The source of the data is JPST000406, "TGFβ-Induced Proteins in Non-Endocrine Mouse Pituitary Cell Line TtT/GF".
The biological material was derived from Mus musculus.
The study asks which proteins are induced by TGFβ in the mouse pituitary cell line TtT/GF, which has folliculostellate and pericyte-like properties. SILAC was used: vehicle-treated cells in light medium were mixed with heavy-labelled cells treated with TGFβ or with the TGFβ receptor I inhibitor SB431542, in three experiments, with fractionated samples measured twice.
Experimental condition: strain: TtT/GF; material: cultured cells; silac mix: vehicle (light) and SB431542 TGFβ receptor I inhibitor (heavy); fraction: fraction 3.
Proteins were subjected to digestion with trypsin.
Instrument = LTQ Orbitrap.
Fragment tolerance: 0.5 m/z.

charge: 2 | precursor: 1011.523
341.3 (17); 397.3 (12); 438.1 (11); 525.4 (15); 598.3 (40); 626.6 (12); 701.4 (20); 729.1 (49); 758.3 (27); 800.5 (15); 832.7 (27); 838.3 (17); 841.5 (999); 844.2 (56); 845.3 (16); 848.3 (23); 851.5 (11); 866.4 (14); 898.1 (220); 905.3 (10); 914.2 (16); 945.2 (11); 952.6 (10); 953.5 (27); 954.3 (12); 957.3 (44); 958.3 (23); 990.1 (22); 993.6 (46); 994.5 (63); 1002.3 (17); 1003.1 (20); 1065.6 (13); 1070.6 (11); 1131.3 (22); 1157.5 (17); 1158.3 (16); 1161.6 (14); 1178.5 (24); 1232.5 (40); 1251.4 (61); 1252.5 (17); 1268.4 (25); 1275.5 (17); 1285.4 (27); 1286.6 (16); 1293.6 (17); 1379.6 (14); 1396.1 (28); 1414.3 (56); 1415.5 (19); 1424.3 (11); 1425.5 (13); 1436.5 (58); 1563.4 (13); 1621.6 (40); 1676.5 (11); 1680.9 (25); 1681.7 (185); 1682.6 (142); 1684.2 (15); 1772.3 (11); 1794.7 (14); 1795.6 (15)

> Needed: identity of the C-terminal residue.
Lysine (K)

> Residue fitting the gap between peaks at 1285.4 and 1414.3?
A difference of 128.9 is observed; it matches glutamate (E), residue mass 129.0.

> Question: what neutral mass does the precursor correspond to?
2021.031 Da, obtained as 2 × (m/z − 1.00728).

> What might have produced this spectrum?
QVIPGLEQSLLDMC(cam)VGEK(+6), 0.99

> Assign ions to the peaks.
598.3 y5; 729.1 y6; 841.5 y15(2+); 844.2 y7; 845.3 y7 iso1; 848.3 b8-17; 898.1 y16(2+); 957.3 y8; 958.3 y8 iso1; 1178.5 b11; 1268.4 y11-17; 1285.4 y11; 1286.6 y11 iso1; 1414.3 y12; 1681.7 y15; 1682.6 y15 iso1

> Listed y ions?
y5, y6, y7, y8, y11, y12, y15 and y16.

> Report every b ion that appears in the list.
b11.

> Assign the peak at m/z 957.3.
Ion: y8. m/z: 957.3. Corresponds to the last 8 residues (LDMCVGEK), charge 1+.

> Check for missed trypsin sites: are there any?
None were missed.